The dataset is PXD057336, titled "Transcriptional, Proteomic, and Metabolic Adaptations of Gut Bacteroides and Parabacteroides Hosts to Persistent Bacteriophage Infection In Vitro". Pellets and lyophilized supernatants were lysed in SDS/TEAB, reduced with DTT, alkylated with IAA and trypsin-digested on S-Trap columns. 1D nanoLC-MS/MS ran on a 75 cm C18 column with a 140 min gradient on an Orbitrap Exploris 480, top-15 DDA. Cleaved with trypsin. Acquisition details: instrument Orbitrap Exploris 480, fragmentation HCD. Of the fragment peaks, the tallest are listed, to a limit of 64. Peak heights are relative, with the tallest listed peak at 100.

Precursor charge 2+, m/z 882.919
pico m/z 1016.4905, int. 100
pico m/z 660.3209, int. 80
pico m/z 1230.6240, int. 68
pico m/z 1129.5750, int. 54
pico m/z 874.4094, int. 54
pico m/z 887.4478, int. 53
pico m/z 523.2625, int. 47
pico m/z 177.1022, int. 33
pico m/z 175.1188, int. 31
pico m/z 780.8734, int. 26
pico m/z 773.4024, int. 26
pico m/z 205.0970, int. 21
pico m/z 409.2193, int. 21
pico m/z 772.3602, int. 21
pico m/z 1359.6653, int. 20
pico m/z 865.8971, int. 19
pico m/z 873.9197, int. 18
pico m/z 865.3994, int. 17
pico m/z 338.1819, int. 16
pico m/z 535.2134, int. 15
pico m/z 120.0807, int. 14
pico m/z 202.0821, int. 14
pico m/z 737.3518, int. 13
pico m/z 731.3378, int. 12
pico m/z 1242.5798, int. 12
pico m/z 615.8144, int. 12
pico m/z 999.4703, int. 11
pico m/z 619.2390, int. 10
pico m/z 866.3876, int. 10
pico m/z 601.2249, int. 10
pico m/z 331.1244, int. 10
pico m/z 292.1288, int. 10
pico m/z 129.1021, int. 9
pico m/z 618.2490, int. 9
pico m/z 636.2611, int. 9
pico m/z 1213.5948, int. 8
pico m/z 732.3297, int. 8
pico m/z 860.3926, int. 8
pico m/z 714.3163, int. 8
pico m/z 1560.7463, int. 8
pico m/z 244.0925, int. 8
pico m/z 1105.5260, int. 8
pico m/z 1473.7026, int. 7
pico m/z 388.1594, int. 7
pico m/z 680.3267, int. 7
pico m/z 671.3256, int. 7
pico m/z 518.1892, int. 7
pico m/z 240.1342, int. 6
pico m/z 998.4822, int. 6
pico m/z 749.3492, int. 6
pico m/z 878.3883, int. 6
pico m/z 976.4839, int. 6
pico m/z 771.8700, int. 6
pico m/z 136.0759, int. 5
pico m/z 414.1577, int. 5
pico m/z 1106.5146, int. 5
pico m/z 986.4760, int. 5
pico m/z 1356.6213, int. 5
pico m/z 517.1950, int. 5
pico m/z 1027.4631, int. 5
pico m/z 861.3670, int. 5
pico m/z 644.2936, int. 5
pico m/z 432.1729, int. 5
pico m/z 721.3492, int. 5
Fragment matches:
  175.1188 y1
  338.1819 y2
  409.2193 y3
  523.2625 y4
  660.3209 y5
  773.4024 y6
  887.4478 y7
  1016.4905 y8
  1129.5750 y9
  1230.6240 y10
  615.8144 y10++
  1359.6653 y11
  1473.7026 y12
  737.3518 y12++
  1560.7463 y13
  780.8734 y13++
  205.0970 b2
  292.1288 b3
  535.2134 b5
  636.2611 b6
  749.3492 b7
  878.3883 b8
  1242.5798 b11
  1356.6213 b12
  998.4822 y8-H2O
  999.4703 y8-NH3
  1213.5948 y10-NH3
  671.3256 y11-H2O++
  771.8700 y13-H2O++
  772.3602 y13-NH3++
  388.1594 b4-H2O
  518.1892 b5-NH3
  618.2490 b6-H2O
  619.2390 b6-NH3
  731.3378 b7-H2O
  861.3670 b8-NH3
  177.1022 a2
  721.3492 a7
  873.9197 precursor-H2O++
  874.4094 precursor-NH3++
  202.0821 internal SN
  244.0925 internal NE
  331.1244 internal SNE
  432.1729 internal SNET
  120.0807 immonium F
  136.0759 immonium Y
Candidates, best first:
1. GFSNETIENIHNAYR (99%)
Formula: C76H113N23O26
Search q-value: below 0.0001
Observed mass: 1763.823 Da